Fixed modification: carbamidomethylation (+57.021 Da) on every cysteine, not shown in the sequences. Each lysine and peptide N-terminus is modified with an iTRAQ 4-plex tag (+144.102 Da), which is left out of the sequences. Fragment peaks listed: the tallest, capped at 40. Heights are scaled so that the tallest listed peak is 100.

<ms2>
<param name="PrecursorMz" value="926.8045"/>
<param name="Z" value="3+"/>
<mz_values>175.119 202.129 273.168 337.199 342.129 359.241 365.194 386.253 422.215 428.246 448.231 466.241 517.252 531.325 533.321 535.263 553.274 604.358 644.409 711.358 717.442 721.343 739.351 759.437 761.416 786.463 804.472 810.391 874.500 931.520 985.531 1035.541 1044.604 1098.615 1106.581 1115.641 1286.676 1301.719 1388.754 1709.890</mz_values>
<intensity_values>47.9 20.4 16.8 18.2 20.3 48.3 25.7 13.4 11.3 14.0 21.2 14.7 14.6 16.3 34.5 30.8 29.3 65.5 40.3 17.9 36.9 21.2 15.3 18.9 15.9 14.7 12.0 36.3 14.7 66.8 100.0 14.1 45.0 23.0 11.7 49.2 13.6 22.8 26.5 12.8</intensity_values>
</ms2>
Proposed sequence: QLFALSCAAEEQGMLPEDLSGVIR
Confidence: 0.99
Runners-up: nothing close
Formula: C117[13C]3H196N31[15N]O39S2
Theoretical neutral mass: 2777.3850 Da
Intensity explained: 46%
Cleavages seen: 15 of 23
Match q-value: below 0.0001
Source protein: Guanine nucleotide-binding protein G(i) subunit alpha-2 (Gnai2, P08752)
Location: 106-129
Residues the ladder does not order: C7-A8, E10-Q12, G13-M14, P16-E17, S20-I23
Assigned peaks:
ion	m/z
y1	175.119
y5	531.325
y6	644.409
y7	759.437
y9	985.531
y10	1098.615
y12	1286.676
b1	273.168
b2	386.253
b3	533.321
b4	604.358
b5	717.442
b6	804.472
b8	1035.541
b9	1106.581
b6-H2O	786.463
internal PED	342.129

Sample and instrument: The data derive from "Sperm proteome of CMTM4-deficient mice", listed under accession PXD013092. Sample: Mus musculus. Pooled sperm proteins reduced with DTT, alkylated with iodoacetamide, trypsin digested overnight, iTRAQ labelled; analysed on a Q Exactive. The sample: material: sperm; itraq mix: Cmtm4 knockout and wild type. Digest: trypsin. Which instrument? Q Exactive.